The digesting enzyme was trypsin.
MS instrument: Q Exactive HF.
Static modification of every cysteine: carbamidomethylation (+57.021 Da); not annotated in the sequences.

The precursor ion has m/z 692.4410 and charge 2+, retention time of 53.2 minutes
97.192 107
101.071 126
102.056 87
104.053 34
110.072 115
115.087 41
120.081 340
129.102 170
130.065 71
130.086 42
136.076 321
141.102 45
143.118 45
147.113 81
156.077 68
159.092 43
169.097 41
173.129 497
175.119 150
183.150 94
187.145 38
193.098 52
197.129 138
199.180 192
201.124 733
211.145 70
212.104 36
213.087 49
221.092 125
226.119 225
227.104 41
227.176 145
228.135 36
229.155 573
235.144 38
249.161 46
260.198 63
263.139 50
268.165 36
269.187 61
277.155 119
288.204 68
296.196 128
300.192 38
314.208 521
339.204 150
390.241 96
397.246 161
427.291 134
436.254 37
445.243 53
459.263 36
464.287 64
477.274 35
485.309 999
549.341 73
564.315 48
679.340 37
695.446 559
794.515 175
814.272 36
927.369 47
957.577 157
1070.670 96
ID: SIIIYVPIPQLK (near certain, 99%)
Monoisotopic mass: 1382.8537 Da | Error: +9.9 ppm | Share of listed intensity explained: 69% | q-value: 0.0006 | Observed mass: 1382.867 Da | Order not fixed by the main ion series: S1-I2, P7-I8, P9-Q10
Marked peaks: y1 (147.113) | y2 (260.198) | y4 (485.309) | y6 (695.446) | y7 (794.515) | y8 (957.577) | y9 (1070.670) | b2 (201.124) | b3 (314.208) | b4 (427.291) | y1-H2O (129.102) | y1-NH3 (130.086) | b3-H2O (296.196) | a2 (173.129) | internal PI-CO (183.150) | internal VP (197.129) | internal II-CO (199.180) | internal PI (211.145) | internal PQ (226.119) | internal II (227.176) | internal YV-CO (235.144) | internal IY-CO (249.161) | internal YV (263.139) | internal IY (277.155) | internal IPQ (339.204) | internal IIY (390.241) | internal PIPQ (436.254) | internal PIPQL (549.341) | imm Q (101.071) | imm Y (136.076)